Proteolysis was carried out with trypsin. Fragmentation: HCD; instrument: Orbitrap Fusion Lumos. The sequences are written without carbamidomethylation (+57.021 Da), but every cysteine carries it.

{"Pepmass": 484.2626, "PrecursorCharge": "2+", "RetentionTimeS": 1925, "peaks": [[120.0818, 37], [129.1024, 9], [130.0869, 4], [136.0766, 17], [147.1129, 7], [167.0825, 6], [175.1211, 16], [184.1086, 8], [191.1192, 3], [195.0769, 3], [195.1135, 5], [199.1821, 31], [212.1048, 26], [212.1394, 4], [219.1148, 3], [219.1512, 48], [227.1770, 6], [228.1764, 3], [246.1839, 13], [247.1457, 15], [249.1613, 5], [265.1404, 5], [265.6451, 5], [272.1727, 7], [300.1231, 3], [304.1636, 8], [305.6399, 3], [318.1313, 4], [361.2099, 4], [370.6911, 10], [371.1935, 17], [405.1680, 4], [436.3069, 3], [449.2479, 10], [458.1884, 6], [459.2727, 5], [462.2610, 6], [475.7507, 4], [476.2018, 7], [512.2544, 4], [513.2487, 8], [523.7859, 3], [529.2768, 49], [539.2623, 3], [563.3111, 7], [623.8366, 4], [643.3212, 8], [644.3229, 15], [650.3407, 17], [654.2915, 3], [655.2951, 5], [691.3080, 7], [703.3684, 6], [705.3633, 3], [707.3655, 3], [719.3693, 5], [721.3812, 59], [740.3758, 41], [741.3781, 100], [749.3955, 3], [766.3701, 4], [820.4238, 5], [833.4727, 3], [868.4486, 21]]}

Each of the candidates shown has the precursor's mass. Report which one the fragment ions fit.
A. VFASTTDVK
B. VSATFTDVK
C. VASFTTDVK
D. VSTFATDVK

Which one? A, VFASTTDVK. Looking at matched b and y ions, we get 9 for A, 5 for B, 6 for C and 5 for D.

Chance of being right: 99%
Assignments: 120.0818 immonium F, 129.1024 y_1-H2O, 130.0869 y_1-NH3, 147.1129 y_1, 219.1512 a_2, 246.1839 y_2, 247.1457 b_2, 300.1231 int. TTD-H2O, 318.1313 int. TTD, 361.2099 y_3, 405.1680 int. STTD, 462.2610 y_4, 475.7507 prec-NH3^2, 563.3111 y_5, 650.3407 y_6, 703.3684 y_7-H2O, 721.3812 y_7, 868.4486 y_8